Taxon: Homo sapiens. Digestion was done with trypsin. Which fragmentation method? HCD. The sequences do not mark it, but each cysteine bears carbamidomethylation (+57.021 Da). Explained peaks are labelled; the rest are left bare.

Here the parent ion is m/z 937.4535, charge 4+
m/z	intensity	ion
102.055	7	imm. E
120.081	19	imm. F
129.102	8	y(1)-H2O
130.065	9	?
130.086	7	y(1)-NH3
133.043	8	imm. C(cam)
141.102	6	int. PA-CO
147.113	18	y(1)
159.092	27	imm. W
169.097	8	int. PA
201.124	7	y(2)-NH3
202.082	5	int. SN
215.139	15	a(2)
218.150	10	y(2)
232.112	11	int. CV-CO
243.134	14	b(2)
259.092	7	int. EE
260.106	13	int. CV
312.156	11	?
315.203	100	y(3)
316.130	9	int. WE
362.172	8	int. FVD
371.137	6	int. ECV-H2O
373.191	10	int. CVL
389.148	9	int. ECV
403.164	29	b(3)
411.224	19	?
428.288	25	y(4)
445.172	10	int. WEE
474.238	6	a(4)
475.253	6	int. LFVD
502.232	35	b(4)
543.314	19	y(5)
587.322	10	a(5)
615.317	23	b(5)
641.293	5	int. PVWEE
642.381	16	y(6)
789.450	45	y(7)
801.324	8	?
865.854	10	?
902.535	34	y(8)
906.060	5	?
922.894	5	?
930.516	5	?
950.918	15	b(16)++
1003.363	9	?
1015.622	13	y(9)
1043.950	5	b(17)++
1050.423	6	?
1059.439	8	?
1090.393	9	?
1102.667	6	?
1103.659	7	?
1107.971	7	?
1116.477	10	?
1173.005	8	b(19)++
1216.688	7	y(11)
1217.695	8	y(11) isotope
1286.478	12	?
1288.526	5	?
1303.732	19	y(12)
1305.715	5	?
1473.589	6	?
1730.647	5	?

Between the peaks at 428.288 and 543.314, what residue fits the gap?
The match is aspartate (D): gap 115.026, residue mass 115.027.

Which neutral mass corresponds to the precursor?
Subtract 1.00728 from the m/z and multiply the result by 4: 3745.785 Da.

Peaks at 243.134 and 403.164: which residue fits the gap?
The observed gap, 160.030, agrees with the residue mass of cysteine (C) with carbamidomethylation, 160.031.

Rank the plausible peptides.
IECVLPENCRCGESPVWEEVSNSLLFVDIPAK
Posterior probability: 0.99

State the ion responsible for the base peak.
The ion y(3) gives the peak at m/z 315.203; it corresponds to the last 3 residues (PAK), charge 1+.